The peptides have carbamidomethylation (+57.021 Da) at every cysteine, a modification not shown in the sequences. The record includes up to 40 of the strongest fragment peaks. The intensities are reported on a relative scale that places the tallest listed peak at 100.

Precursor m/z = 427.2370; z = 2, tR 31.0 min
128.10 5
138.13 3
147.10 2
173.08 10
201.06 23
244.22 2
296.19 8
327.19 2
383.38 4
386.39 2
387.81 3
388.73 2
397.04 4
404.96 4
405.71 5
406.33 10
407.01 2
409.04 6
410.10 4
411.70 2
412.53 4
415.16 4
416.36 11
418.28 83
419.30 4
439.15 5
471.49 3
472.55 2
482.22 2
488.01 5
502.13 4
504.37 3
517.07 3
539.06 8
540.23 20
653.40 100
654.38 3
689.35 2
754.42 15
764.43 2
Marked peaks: y1 +K at 147.10, y3 +YE at 439.15, y4 +T at 540.23, y5 +I at 653.40, y5++ at 327.19, y6 +T at 754.42, b2 +VT at 201.06, b4 +IT at 415.16, b3-H2O at 296.19, b6-H2O at 689.35, a2 at 173.08, prec-H2O++ at 418.28, y5 iso1 at 654.38
Suggested sequence: VTITYEK
Probability correct: 0.99
Elemental formula: C39H64N8O13 | Precursor mass error: +0.2 ppm | Explained intensity: 72% | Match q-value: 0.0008 | Taxon: Bacillus subtilis | Observed mass: 852.459 Da | Order not fixed by the main ion series: Y5-E6

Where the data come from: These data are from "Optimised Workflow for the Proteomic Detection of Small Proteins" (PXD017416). Biological source: Bacillus subtilis subsp. subtilis str. 168. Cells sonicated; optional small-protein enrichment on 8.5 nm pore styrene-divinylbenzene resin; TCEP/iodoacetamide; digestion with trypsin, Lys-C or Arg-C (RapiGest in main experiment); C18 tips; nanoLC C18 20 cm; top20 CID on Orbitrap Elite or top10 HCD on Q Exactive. Conditions of this sample: strain: 168 trp+; material: cells; extract: Lys-C digest; method: LTQ Orbitrap Elite, CID. Proteins were proteolysed with trypsin. Note that fragmentation was by CID. Fragment tolerance: 0.5 m/z.